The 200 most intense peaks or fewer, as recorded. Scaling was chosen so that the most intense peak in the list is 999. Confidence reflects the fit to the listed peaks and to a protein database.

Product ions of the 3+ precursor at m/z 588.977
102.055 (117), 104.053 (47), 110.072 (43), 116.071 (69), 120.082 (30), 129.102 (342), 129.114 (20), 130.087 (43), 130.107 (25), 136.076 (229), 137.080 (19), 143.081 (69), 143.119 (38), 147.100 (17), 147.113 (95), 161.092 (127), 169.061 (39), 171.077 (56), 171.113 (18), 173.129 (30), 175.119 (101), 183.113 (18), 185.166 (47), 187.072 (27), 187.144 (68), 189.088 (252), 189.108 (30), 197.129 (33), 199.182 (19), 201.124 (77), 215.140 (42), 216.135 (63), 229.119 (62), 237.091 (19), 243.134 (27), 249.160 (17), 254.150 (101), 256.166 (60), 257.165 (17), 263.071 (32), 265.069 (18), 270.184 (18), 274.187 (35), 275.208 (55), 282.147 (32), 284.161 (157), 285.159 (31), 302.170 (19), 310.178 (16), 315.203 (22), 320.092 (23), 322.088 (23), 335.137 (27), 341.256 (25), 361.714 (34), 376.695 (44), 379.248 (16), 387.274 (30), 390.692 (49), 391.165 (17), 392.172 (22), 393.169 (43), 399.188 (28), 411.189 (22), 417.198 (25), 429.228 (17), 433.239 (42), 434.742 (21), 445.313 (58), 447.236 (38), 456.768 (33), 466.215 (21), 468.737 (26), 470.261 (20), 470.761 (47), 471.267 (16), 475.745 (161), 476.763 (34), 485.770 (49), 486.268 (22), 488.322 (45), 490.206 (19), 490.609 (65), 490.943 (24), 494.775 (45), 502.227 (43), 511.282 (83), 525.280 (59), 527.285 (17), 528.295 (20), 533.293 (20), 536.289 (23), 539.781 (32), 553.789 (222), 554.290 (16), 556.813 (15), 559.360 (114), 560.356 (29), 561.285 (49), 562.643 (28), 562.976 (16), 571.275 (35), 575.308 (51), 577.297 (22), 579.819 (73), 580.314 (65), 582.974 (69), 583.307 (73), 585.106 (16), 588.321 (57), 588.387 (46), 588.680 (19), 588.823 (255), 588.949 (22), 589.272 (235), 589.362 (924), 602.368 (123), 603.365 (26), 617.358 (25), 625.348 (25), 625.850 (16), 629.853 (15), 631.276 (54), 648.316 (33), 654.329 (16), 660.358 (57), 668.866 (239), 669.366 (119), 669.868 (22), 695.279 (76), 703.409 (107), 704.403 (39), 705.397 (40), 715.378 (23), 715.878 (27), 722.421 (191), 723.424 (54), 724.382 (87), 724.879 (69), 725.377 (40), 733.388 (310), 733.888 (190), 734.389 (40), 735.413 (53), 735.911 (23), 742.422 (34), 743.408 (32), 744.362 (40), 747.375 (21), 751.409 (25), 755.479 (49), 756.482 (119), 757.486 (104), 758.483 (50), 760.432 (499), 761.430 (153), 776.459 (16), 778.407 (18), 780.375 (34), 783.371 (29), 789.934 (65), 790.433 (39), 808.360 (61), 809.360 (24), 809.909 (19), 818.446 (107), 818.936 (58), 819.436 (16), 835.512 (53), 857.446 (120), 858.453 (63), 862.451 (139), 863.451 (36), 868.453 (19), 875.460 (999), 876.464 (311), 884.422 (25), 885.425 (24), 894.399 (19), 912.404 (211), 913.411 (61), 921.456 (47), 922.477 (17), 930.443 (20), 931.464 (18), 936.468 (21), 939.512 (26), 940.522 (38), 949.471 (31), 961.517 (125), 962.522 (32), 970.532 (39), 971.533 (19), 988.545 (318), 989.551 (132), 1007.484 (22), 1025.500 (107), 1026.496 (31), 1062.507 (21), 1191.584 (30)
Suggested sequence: EGIESREEIYNGLKK [99%]
PTMs: none | Theoretical neutral mass: 1763.9054 Da | Intensity explained: 27% | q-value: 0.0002 | Organism: Methanococcus maripaludis | Measured neutral mass: 1763.909 Da | Order not shown by the fragments: R6-E8, G12-L13
Marked peaks: a(1)+ = 102.055; y(1)-H2O+ = 129.102; immonium R = 129.114; y(1)-NH3+ = 130.087; y(1)-H2O+ 13C = 130.107; immonium Y = 136.076; immonium Y 13C = 137.080; y(1)+ = 147.113; b(2)-H2O+ = 169.061; b(2)+ = 187.072; y(2)+ = 275.208; b(3)-H2O+ = 282.147; int(NGL) = 285.159; int(YNG) = 335.137; y(6)++ = 361.714; b(4)-H2O+ = 411.189; y(4)+ = 445.313; int(IESR) = 486.268; int(ESRE) = 502.227; y(5)+ = 559.360; parent-H2O+++ = 582.974; parent-H2O+++ 13C = 583.307; y(10)++ = 625.348; y(10)++ 13C = 625.850; b(6)-H2O+ = 654.329; y(11)-NH3++ = 660.358; y(11)++ = 668.866; y(11)++ 13C = 669.366; y(11)++ 13C2 = 669.868; y(6)-NH3+ = 705.397; y(6)+ = 722.421; y(6)+ 13C = 723.424; y(12)-H2O++ = 724.382; y(12)-H2O++ 13C = 724.879; y(12)-H2O++ 13C2 = 725.377; y(12)++ = 733.388; y(12)++ 13C = 733.888; y(12)++ 13C2 = 734.389; b(7)-H2O+ = 783.371; y(13)++ = 789.934; y(13)++ 13C = 790.433; b(14)++ = 809.909; y(14)++ = 818.446; y(7)+ = 835.512; b(8)-H2O+ = 912.404; b(8)-H2O+ 13C = 913.411; b(9)-H2O+ = 1025.500; b(9)-H2O+ 13C = 1026.496
Probably mixed in: SKVTIDQVMR, charge 2, m/z 588.83; its peaks: y(1)+ = 175.119; b(2)+ = 216.135; b(3)+ = 315.203; y(5)+ = 648.316; y(7)+ = 862.451; y(8)+ = 961.517

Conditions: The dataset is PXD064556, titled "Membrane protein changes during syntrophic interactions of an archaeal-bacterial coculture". The study covers Nitratidesulfovibrio vulgaris str. Hildenborough and Methanococcus maripaludis S2. The sample: treatment: monoculture; material: whole cells; medium: CCMA medium, anaerobic, 37 °C; time: stationary phase. The enzyme used for digestion was trypsin. The fragmentation method was HCD, and the measurements were made on Orbitrap Exploris 480.